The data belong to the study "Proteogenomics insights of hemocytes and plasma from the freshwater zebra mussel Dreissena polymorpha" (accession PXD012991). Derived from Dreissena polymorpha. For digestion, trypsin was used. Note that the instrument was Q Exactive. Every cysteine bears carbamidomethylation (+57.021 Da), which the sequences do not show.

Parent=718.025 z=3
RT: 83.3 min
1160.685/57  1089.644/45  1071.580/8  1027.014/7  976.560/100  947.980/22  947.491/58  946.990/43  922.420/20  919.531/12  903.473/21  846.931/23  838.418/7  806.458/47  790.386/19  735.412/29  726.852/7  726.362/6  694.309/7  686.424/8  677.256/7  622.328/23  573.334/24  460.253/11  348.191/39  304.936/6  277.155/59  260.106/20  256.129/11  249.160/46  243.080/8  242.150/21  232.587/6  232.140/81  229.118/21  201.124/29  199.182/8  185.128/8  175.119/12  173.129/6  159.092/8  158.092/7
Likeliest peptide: VCSLIQSGVDEGAQLLLDGR + a sodium ion in place of a proton (+21.982 Da) (site open)
ID confidence: very likely, 90%
What each peak is: [(175.119, "y(1)"), (232.140, "y(2)"), (460.253, "y(4)"), (573.334, "y(5)"), (686.424, "y(6)"), (1071.580, "y(10)"), (726.362, "y(14)++"), (790.386, "y(15)++"), (846.931, "y(16)++"), (903.473, "y(17)++"), (946.990, "y(18)++"), (1027.014, "y(19)++"), (260.106, "b(2)"), (158.092, "y(1)-NH3"), (838.418, "y(16)-NH3++"), (947.491, "y(18)++ M+1")]